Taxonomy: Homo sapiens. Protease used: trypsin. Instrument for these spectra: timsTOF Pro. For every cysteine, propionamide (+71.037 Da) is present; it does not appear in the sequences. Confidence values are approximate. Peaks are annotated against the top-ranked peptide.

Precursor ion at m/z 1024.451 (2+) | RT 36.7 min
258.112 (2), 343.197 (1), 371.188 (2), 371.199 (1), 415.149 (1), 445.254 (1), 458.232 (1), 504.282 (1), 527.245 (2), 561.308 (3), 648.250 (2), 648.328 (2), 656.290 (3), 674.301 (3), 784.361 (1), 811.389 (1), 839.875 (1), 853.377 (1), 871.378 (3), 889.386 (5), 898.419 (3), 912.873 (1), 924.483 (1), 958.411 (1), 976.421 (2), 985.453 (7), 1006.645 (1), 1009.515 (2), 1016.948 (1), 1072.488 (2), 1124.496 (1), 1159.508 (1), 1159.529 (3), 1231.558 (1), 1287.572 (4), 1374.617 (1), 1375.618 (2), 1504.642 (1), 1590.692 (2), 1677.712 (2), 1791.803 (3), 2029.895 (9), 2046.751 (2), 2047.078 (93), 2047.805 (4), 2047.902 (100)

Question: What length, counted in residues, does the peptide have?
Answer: A total of 21 residues.

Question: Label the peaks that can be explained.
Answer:
504.282 y4
561.308 y5
648.328 y6
811.389 y7
898.419 y8
985.453 y9
1072.488 y10
1159.529 y11
1287.572 y13
1374.617 y14
1590.692 y16
1677.712 y17
258.112 b3
371.188 b4
458.232 b5
674.301 b7
889.386 b10
976.421 b11
527.245 b6-18
656.290 b7-18
871.378 b10-18
958.411 b11-18
343.197 a4
2047.902 parent
1375.618 y14 isotope

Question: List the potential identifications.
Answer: EGALSSESGASSSSYSGESLR
Estimated confidence: 99%

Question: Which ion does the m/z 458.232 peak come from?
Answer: The ion b5 gives the peak at m/z 458.232; it corresponds to the first 5 residues (EGALS), charge 1+.